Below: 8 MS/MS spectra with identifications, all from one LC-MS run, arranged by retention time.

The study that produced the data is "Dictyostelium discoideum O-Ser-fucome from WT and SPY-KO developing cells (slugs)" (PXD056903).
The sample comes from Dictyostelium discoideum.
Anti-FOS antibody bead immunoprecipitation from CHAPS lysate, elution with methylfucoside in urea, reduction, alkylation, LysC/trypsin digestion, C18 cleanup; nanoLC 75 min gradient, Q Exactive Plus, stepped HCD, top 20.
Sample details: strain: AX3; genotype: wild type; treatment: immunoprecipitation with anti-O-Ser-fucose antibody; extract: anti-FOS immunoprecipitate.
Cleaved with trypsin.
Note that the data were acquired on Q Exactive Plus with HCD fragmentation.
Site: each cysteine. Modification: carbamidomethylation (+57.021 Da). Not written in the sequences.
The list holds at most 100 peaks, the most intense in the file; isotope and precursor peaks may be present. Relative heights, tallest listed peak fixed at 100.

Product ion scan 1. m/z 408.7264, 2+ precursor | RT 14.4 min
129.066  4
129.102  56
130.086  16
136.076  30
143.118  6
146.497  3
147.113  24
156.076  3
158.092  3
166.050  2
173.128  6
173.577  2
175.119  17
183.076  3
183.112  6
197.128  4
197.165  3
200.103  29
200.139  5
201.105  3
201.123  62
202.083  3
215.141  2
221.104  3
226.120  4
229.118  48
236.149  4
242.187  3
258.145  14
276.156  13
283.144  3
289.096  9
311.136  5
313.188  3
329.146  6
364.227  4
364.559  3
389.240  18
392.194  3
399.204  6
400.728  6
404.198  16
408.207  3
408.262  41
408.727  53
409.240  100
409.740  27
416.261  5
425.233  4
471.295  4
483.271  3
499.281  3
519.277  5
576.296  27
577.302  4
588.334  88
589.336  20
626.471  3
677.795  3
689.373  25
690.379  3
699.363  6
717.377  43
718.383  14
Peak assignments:
  147.11 y1+ +K
  276.16 y2+ +E
  389.24 y3+ +I
  588.33 y5+ +AQ
  717.38 y6+ +E
  229.12 b2+ +VE
  129.10 y1-H2O+
  130.09 y1-NH3+
  258.15 y2-H2O+
  699.36 y6-H2O+
  201.12 a2+
  408.73 p++
  200.10 AQ internal
  311.14 EAQ-H2O internal
  313.19 AQI internal
  329.15 EAQ internal
  201.11 AQ internal isotope
  589.34 y5+ isotope
  718.38 y6+ isotope
Top hit: VEAQIEK
Confidence: high

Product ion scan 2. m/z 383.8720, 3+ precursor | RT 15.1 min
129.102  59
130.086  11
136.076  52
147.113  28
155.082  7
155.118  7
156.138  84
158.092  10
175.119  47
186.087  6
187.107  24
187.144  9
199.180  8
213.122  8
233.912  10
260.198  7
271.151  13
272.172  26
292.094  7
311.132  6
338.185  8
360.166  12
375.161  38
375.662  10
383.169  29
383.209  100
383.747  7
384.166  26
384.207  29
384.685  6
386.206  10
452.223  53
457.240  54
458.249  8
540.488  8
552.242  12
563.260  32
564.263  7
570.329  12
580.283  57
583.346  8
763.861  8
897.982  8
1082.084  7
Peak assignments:
  175.12 y1+ +R
  338.19 y2+ +Y
  452.22 y3+ +N
  580.28 y4+ +Q
  386.21 b3+ +KEQ
  457.24 b4+ +A
  570.33 b5+ +L
  158.09 y1-NH3+
  563.26 y4-NH3+
  136.08 immonium Y
  564.26 y4-NH3+ isotope
Top hit: KEQALQNYR
Confidence: very high

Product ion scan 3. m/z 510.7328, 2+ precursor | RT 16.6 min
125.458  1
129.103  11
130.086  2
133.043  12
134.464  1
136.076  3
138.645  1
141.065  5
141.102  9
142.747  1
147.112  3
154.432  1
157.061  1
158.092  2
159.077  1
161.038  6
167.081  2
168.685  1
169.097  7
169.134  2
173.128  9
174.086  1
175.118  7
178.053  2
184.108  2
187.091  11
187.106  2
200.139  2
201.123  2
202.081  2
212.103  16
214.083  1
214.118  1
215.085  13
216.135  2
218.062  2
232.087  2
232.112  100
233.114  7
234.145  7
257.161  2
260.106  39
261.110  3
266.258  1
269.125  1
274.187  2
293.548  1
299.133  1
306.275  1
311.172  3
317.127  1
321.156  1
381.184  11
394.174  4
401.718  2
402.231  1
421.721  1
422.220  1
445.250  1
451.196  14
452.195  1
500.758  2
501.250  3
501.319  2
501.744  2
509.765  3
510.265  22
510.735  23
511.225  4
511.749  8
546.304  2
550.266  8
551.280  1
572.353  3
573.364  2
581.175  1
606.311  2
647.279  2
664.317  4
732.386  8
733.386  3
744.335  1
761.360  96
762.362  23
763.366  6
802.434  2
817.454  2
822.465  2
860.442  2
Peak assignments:
  147.11 y1+ +K
  234.15 y2+ +S
  394.17 y3+ +C
  451.20 y4+ +G
  550.27 y5+ +V
  761.36 y7+ +PN
  381.18 y7++
  260.11 b2+ +CV
  129.10 y1-H2O+
  130.09 y1-NH3+
  216.14 y2-H2O+
  647.28 y6-NH3+
  744.34 y7-NH3+
  133.04 a1+
  232.11 a2+
  510.74 p++
  184.11 PN-CO internal
  212.10 PN internal
  214.12 NV internal
  311.17 VPN internal
  317.13 VGC internal
  233.11 a2+ isotope
  261.11 b2+ isotope
  452.20 y4+ isotope
  762.36 y7+ isotope
  763.37 y7+ 2nd isotope
Top hit: CVPNVGCSK
Confidence: very high

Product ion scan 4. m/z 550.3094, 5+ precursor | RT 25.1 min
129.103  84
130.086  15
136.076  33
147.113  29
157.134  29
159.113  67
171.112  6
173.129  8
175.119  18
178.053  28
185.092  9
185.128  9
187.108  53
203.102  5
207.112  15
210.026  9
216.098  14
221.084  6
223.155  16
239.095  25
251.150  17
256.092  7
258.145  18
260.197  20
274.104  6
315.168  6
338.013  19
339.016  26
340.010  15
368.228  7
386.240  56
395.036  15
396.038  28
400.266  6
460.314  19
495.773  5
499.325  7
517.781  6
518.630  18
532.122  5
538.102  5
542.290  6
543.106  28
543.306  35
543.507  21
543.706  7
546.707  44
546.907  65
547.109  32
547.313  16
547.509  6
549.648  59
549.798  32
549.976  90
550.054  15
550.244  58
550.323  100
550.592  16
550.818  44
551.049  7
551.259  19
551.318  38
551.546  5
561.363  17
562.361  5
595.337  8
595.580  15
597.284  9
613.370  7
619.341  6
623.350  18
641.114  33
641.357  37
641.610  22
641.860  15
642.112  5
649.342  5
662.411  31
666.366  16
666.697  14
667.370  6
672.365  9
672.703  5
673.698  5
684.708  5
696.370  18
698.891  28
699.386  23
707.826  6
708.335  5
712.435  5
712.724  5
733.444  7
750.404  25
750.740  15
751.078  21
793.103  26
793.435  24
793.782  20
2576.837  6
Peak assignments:
  147.11 y1+ +K
  260.20 y2+ +L
  460.31 y4+ +SI
  561.36 y5+ +T
  662.41 y6+ +T
  733.44 y7+ +A
  750.40 y22+++
  386.24 b4+
  499.33 b5+ +I
  613.37 b7+ +GG
  712.44 b8+ +V
  672.37 b20+++
  129.10 y1-H2O+
  130.09 y1-NH3+
  368.23 b4-H2O+
  546.71 p-H2O^5
  546.91 p-NH3^5
  258.15 SVA internal
  315.17 VTN internal
  547.11 p-NH3^5 isotope
  547.31 p-NH3^5 2nd isotope
  547.51 p-NH3^5 3rd isotope
  672.70 b20+++ isotope
  750.74 y22+++ isotope
  751.08 y22+++ 2nd isotope
Top hit: KSVAIGGVTNNDKKPTTTTTATTSILK
Confidence: high

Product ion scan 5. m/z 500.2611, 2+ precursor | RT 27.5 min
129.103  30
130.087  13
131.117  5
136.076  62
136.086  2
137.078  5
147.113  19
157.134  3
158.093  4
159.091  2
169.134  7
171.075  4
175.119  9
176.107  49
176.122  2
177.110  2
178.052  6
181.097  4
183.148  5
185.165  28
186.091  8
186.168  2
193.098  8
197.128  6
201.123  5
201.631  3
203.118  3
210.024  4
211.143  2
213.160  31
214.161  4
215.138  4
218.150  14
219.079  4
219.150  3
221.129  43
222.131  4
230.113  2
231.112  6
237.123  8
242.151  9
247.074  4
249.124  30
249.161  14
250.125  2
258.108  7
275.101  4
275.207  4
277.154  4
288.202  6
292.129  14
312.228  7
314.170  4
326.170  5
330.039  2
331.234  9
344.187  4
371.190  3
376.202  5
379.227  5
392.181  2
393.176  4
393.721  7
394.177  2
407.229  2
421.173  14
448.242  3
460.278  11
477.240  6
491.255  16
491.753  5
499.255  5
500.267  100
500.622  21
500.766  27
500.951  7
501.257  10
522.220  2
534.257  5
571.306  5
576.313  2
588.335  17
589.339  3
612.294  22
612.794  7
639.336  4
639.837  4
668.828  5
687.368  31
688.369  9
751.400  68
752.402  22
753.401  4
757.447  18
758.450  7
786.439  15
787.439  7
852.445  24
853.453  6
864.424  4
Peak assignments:
  147.11 y1+ +K
  218.15 y2+ +A
  331.23 y3+ +I
  460.28 y4+ +E
  588.34 y5+ +Q
  751.40 y6+ +Y
  376.20 y6++
  852.45 y7+ +T
  249.12 b2+ +FT
  129.10 y1-H2O+
  130.09 y1-NH3+
  201.12 y2-NH3+
  571.31 y5-NH3+
  231.11 b2-H2O+
  221.13 a2+
  491.26 p-H2O++
  314.17 EIA internal
  371.19 QEI internal
  393.18 TYQ internal
  421.17 YQE internal
  522.22 TYQE internal
  534.26 YQEI internal
  136.08 immonium Y
  137.08 immonium Y isotope
  222.13 a2+ isotope
  250.13 b2+ isotope
  394.18 TYQ internal isotope
  491.75 p-H2O++ isotope
  589.34 y5+ isotope
  752.40 y6+ isotope
  753.40 y6+ 2nd isotope
  853.45 y7+ isotope
Top hit: FTYQEIAK
Confidence: very high

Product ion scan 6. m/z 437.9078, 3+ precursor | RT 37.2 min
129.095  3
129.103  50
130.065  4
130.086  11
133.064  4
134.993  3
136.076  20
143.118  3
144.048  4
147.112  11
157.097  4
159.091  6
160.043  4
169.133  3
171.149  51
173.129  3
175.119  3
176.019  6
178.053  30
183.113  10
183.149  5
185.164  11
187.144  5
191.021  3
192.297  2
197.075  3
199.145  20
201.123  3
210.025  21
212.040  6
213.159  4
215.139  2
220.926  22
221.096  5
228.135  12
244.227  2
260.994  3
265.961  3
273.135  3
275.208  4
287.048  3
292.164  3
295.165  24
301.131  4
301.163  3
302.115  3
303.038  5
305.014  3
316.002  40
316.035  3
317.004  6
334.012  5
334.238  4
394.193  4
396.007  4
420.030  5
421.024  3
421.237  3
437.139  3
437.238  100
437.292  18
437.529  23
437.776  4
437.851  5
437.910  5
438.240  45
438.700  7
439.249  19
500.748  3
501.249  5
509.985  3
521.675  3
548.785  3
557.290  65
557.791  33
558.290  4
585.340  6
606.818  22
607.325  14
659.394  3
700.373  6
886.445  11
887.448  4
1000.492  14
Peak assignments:
  147.11 y1+ +K
  275.21 y2+ +K
  585.34 y4+ +FY
  700.37 y5+ +D
  886.45 y6+ +W
  1000.49 y7+ +N
  500.75 y7++
  557.29 y8++ +I
  606.82 y9++ +V
  199.15 b2+ +VV
  129.10 y1-H2O+
  130.09 y1-NH3+
  421.24 y3-NH3+
  548.79 y8-NH3++
  171.15 a2+
  437.91 p+++
  185.16 VI-CO internal
  213.16 VI internal
  228.14 IN internal
  273.14 NW-CO internal
  292.16 YK internal
  301.13 NW internal
  302.12 WD internal
  136.08 immonium Y
  159.09 immonium W
  557.79 y8++ isotope
  558.29 y8++ 2nd isotope
  607.33 y9++ isotope
  887.45 y6+ isotope
Top hit: VVINWDFYKK
Confidence: very high

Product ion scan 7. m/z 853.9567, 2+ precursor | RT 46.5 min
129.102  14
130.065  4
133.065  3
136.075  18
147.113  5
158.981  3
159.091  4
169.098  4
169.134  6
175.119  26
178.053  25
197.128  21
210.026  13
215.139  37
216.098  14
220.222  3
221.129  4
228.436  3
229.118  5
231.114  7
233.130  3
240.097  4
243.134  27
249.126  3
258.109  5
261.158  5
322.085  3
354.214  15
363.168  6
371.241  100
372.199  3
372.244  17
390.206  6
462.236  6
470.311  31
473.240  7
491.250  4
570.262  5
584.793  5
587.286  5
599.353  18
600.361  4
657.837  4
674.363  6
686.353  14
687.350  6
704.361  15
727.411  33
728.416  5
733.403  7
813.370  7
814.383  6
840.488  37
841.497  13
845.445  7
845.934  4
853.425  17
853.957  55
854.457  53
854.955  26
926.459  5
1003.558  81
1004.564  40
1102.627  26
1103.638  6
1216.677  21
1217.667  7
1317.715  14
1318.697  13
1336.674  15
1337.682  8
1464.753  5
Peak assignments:
  175.12 y1+ +R
  371.24 y3+ +PV
  470.31 y4+ +V
  599.35 y5+ +E
  727.41 y6+ +Q
  840.49 y7+ +L
  1003.56 y8+ +Y
  1102.63 y9+ +V
  1216.68 y10+ +N
  1317.72 y11+ +T
  243.13 b2+ +EL
  390.21 b3+ +F
  491.25 b4+ +T
  704.36 b6+ +NV
  1336.67 b11+
  354.21 y3-NH3+
  473.24 b4-H2O+
  587.29 b5-H2O+
  686.35 b6-H2O+
  215.14 a2+
  845.45 p-NH3++
  853.96 p++
  169.13 VP-CO internal
  197.13 VP internal
  216.10 TN internal
  221.13 FT-CO internal
  229.12 EV internal
  231.11 FT-H2O internal
  240.10 QE-H2O internal
  249.13 FT internal
  258.11 QE internal
  261.16 LF internal
  363.17 FTN internal
  462.24 FTNV internal
  136.08 immonium Y
  372.24 y3+ isotope
  600.36 y5+ isotope
  687.35 b6-H2O+ isotope
  728.42 y6+ isotope
  841.50 y7+ isotope
  854.46 p++ isotope
  854.96 p++ 2nd isotope
  1004.56 y8+ isotope
  1103.64 y9+ isotope
  1337.68 b11+ isotope
Top hit: ELFTNVYLQEVPVR
Confidence: very high

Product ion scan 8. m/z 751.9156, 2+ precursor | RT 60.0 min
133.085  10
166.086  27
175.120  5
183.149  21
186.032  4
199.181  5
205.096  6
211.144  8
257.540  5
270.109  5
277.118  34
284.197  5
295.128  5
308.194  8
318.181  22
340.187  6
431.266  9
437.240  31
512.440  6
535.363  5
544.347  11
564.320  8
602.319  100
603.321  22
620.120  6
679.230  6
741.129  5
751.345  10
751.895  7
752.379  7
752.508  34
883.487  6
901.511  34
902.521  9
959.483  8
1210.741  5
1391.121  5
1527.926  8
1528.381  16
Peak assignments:
  166.09 y1+ +F
  295.13 y2+ +E
  602.32 y5+ +PPL
  959.48 y8+ +TQQ
  205.10 b2+ +FG
  318.18 b3+ +L
  431.27 b4+ +L
  544.35 b5+ +L
  901.51 b8+ +TQQ
  277.12 y2-H2O+
  183.15 PL-CO internal
  211.14 PL internal
  284.20 GLL internal
  308.19 PPL internal
  340.19 PLE internal
  437.24 PPLE internal
  603.32 y5+ isotope
  902.52 b8+ isotope
Top hit: FGLLLTQQPPLEF
Confidence: very high